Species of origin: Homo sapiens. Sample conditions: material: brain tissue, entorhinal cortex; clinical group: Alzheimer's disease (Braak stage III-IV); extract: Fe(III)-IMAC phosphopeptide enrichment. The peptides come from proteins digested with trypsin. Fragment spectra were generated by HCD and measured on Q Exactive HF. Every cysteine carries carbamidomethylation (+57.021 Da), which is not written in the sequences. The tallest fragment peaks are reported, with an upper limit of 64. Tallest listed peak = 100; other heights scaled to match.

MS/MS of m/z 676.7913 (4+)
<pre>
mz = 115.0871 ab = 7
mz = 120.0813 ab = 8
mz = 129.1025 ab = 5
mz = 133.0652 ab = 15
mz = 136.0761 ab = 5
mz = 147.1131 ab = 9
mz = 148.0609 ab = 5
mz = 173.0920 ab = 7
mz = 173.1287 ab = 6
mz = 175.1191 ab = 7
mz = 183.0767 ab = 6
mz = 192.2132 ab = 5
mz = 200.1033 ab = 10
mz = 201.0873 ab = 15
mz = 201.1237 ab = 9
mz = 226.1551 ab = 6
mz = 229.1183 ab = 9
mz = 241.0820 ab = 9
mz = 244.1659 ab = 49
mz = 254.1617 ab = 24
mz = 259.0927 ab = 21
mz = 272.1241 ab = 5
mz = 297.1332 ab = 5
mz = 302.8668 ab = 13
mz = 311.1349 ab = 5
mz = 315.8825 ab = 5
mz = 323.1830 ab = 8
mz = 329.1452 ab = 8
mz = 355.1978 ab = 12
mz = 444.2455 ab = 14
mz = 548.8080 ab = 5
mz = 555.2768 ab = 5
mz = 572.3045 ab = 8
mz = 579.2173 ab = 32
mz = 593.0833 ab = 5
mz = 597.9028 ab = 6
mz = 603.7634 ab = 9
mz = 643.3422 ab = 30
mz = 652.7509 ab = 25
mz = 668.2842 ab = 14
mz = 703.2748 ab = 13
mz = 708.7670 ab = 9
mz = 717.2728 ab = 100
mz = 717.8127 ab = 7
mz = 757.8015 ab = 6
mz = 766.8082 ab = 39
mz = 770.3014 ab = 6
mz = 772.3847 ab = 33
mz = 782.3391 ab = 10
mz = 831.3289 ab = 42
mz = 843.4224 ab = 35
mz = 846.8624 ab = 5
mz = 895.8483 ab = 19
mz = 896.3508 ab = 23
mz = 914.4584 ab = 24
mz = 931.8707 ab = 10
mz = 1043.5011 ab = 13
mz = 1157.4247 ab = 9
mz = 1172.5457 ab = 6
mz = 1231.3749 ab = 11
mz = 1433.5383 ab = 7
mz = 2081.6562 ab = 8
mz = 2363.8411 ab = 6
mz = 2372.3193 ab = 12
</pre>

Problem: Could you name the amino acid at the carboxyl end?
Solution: That is lysine (K).

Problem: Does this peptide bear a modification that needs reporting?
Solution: Yes, it bears phosphorylation on S3.

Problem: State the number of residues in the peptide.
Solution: Peptide length = 23 residues.

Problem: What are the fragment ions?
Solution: 120.0813 [Imm-F] | 129.1025 [y1-H2O] | 147.1131 [y1] | 173.0920 [EA-CO internal] | 183.0767 [EA-H2O internal] | 200.1033 [AQ internal] | 201.0873 [EA internal] | 201.1237 [EV-CO internal] | 226.1551 [y2-H2O] | 229.1183 [EV internal] | 241.0820 [EE-H2O internal] | 244.1659 [y2] | 254.1617 [b2] | 259.0927 [EE internal] | 272.1241 [EAA internal] | 311.1349 [EAQ-H2O internal] | 323.1830 [b3-H3PO4] | 329.1452 [EAQ internal] | 355.1978 [y3-H2O] | 444.2455 [y4] | 555.2768 [y5-NH3] | 572.3045 [y5] | 579.2173 [b9(2+)] | 603.7634 [b10-H3PO4(2+)] | 643.3422 [y6] | 652.7509 [b10(2+)] | 668.2842 [b11-H3PO4(2+)] | 717.2728 [b11(2+)] | 717.8127 [b12-H3PO4(2+)] | 757.8015 [b12-H2O(2+)] | 766.8082 [b12(2+)] | 770.3014 [b6] | 772.3847 [y7] | 782.3391 [b13-H3PO4(2+)] | 831.3289 [b13(2+)] | 843.4224 [y8] | 846.8624 [b14-H3PO4(2+)] | 895.8483 [b14(2+)] | 896.3508 [b14(2+) iso1] | 914.4584 [y9] | 1043.5011 [y10] | 1157.4247 [b9] | 1172.5457 [y11] | 1433.5383 [b11]

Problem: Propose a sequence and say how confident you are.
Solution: {"RPS(ph)PHDEEEFEVEEAAEAQAEPK": "99%"}